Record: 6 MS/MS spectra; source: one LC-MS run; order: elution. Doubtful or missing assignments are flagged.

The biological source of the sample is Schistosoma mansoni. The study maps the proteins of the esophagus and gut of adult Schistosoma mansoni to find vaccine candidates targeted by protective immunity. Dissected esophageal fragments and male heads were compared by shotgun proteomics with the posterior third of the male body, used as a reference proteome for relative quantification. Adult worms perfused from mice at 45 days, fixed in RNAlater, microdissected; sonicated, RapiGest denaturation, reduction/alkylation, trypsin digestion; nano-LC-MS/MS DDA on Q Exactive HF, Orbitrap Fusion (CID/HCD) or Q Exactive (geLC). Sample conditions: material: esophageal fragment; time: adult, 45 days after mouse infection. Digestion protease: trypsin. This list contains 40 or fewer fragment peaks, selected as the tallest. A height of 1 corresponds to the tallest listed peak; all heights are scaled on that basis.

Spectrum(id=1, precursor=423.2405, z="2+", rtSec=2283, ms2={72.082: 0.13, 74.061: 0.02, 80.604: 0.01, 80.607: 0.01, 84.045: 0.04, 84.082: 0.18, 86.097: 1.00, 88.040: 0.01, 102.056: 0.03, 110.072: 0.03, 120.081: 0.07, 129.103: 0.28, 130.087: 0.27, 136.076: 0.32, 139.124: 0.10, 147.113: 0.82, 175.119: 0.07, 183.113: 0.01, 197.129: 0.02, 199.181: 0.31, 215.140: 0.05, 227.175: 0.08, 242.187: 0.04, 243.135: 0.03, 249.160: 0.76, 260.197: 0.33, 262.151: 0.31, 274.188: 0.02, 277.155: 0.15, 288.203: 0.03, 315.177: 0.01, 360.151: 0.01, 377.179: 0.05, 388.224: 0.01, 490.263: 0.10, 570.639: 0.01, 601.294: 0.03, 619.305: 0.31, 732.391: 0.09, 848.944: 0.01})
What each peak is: {"86.097": "imm L/I", "199.181": "a_2", "619.305": "y_5", "262.151": "y_2", "490.263": "y_4", "732.391": "y_6", "227.175": "b_2", "175.119": "y_1", "377.179": "y_3", "84.045": "imm E-H2O", "601.294": "y_5-H2O", "102.056": "imm E", "88.040": "imm D", "360.151": "y_3-NH3"}
Match: LLELDSR (99%)

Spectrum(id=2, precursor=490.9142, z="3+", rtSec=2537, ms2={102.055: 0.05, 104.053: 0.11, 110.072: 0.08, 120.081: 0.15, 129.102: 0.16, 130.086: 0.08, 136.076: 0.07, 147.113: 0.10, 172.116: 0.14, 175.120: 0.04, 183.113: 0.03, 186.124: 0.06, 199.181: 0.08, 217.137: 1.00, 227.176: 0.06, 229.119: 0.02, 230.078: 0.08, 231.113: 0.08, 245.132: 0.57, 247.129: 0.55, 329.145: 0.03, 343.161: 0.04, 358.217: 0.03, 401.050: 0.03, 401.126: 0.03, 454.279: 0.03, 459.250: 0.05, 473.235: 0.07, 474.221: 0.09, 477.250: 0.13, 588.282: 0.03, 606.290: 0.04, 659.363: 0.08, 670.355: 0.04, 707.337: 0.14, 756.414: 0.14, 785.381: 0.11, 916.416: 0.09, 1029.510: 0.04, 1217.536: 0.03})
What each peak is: {"129.102": "y_1-H2O", "104.053": "imm M", "785.381": "y_7", "147.113": "y_1", "916.416": "y_8", "130.086": "y_1-NH3", "110.072": "imm H", "102.055": "imm E", "670.355": "y_6", "343.161": "b_3", "1029.510": "y_9", "454.279": "y_4", "229.119": "b_2"}
Match: LDNVLMDSEGHIK (99%)

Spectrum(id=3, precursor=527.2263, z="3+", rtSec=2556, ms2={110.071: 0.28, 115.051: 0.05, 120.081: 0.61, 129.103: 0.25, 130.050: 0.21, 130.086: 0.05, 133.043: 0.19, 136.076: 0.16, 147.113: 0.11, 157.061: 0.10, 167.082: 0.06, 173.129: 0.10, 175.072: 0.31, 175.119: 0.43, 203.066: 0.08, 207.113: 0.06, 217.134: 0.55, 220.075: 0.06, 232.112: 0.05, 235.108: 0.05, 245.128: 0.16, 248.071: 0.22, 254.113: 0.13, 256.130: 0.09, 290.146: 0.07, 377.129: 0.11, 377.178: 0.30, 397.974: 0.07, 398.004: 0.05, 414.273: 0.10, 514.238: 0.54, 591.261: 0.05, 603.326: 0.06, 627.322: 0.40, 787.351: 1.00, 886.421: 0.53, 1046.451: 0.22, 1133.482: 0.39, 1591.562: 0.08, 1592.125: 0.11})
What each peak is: {"787.351": "y_6", "120.081": "imm F", "217.134": "internal PF-CO", "514.238": "y_4", "886.421": "y_7", "175.119": "y_1", "627.322": "y_5", "1133.482": "y_9", "175.072": "a_2", "377.178": "y_3", "110.071": "imm H", "248.071": "internal SC[+57.0215]", "1046.451": "y_8", "133.043": "imm C(cam)", "245.128": "internal PF", "203.066": "b_2", "290.146": "y_2", "207.113": "internal FS-CO", "220.075": "internal SC[+57.0215]-CO", "235.108": "internal FS", "591.261": "internal PFSC[+57.0215]V"}
Match: DSPFSC[+57.0215]VC[+57.0215]LHSDR (99%)

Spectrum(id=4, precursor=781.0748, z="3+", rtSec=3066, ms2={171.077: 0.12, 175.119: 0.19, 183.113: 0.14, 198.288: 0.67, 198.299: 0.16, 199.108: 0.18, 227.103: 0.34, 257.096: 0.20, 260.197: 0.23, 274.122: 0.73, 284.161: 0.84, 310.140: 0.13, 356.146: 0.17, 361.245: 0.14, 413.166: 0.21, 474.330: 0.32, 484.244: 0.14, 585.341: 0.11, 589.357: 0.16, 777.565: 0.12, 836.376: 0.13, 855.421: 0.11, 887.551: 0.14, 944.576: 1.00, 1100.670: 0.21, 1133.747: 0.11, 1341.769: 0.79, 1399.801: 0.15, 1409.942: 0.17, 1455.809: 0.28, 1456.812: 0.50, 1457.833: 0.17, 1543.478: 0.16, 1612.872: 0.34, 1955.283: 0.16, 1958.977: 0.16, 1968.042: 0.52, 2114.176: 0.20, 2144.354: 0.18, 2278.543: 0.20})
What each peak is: {"944.576": "y_9", "1341.769": "y_14", "274.122": "b_2", "1456.812": "y_16 isotope", "474.330": "y_4", "1455.809": "y_16", "260.197": "y_2", "1100.670": "y_11", "413.166": "internal PEEG", "356.146": "internal PEE", "589.357": "y_5", "361.245": "y_3", "887.551": "y_8"}
Match: IC[+57.0215]TPEEGVGGPGSGVGGLKDITLK (90%)

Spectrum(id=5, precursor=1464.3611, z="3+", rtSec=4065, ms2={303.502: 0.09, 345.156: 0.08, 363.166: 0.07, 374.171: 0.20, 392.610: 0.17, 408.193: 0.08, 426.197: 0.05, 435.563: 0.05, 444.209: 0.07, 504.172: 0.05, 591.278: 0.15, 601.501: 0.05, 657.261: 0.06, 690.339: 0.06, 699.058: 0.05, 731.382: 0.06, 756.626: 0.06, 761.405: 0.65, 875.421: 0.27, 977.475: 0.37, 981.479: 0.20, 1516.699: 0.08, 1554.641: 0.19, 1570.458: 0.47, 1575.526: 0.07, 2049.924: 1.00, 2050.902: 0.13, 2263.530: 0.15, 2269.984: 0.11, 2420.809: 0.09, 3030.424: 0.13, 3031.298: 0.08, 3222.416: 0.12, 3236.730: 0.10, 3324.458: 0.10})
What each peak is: {"2049.924": "y_19", "761.405": "y_7", "977.475": "y_9", "875.421": "b_8", "374.171": "internal PEF", "1554.641": "y_14", "591.278": "b_5", "3030.424": "y_27", "408.193": "internal PFY", "345.156": "b_3-H2O", "444.209": "internal SQLD", "363.166": "b_3", "690.339": "b_6"}
Match: FSQLDVNAPEFIPGQPFYYKPEGVISC[+57.0215]NTDSEPSTETVK (60%)

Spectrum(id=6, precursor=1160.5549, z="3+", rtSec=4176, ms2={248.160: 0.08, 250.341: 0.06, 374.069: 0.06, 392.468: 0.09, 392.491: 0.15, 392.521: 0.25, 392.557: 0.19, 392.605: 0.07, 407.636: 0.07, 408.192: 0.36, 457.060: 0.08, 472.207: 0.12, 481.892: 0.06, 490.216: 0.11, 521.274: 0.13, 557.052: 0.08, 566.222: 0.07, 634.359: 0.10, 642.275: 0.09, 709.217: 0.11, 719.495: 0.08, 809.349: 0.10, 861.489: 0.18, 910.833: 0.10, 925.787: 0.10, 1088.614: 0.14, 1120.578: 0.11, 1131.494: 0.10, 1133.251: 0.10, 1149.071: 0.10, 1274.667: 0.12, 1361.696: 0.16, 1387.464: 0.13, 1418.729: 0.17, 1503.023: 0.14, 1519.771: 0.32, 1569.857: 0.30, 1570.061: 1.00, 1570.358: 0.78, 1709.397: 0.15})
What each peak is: {"408.192": "y_3", "1519.771": "y_14", "861.489": "y_7", "1418.729": "y_13", "1361.696": "y_12", "1088.614": "y_9", "521.274": "y_4", "472.207": "b_5-H2O", "1274.667": "y_11", "490.216": "b_5", "634.359": "y_5", "248.160": "y_2"}
Match: STSDVSTIDFATSSSNTSTATGSDANIVQLLC[+57.0215]TK (90%)